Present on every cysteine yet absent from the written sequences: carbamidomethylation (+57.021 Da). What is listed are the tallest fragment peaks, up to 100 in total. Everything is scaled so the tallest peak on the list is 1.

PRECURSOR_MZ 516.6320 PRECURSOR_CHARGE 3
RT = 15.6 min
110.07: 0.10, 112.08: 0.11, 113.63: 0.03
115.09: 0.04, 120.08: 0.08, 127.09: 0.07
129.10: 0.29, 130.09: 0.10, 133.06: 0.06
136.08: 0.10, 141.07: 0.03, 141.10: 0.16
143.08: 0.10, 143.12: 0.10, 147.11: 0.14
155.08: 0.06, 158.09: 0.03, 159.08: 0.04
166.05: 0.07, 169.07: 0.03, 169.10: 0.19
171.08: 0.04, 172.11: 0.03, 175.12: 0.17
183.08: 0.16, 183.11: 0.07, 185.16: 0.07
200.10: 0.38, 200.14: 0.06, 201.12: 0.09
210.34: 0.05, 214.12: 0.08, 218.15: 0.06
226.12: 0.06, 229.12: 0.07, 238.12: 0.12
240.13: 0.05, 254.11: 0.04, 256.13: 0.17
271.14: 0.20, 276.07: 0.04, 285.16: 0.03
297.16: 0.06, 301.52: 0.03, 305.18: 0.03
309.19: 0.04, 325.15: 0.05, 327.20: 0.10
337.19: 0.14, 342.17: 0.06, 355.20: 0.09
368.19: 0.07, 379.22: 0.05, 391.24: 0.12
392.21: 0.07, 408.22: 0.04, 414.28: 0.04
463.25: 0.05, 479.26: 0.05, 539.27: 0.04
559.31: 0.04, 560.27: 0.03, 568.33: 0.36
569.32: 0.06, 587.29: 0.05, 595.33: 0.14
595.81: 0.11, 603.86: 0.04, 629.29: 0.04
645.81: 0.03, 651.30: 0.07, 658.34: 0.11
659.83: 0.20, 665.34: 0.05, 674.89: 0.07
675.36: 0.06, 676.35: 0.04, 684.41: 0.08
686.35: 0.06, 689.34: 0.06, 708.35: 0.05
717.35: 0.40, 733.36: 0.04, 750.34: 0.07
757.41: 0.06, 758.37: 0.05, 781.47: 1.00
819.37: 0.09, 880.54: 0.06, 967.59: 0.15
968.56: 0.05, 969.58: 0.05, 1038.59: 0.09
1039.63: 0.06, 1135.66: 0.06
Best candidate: AQAAAPASVPAQAPK[+14.0157]R
Confidence in the match: 85%
Theoretical neutral mass: 1546.8580 Da
Precursor error: +10.5 ppm
Intensity explained: 43%
Bond coverage: 11 of 15
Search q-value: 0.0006
Precursor neutral mass: 1546.874 Da
Stretches of unproven order: A1-Q2, A11-A13, P14-K15
Peak identities:
y_1-NH3+	158.09
a_2+	172.11
y_1+	175.12
b_2-NH3+	183.08
b_2+	200.10
int AAA	214.12
int PAS-H2O	238.12
int AAP	240.13
b_3-NH3+	254.11
int PAS	256.13
b_3+	271.14
int PAQ	297.16
b_4-NH3+	325.15
b_4+	342.17
y_7++	391.24
y_3+	414.28
y_11++	568.33
y_12-NH3++	595.33
y_12++	603.86
b_8-NH3+	651.30
y_14++	674.89
y_6+	684.41
y_7+	781.47
y_8+	880.54
y_9+	967.59
y_10+	1038.59
y_11+	1135.66

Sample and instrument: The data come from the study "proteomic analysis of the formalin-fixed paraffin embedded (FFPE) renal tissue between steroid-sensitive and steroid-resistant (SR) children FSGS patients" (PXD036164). The material is from Homo sapiens. Sample conditions: material: kidney biopsy, formalin-fixed paraffin-embedded; clinical group: focal segmental glomerulosclerosis (children). Protein cleavage by trypsin. Acquired on Q Exactive HF with HCD.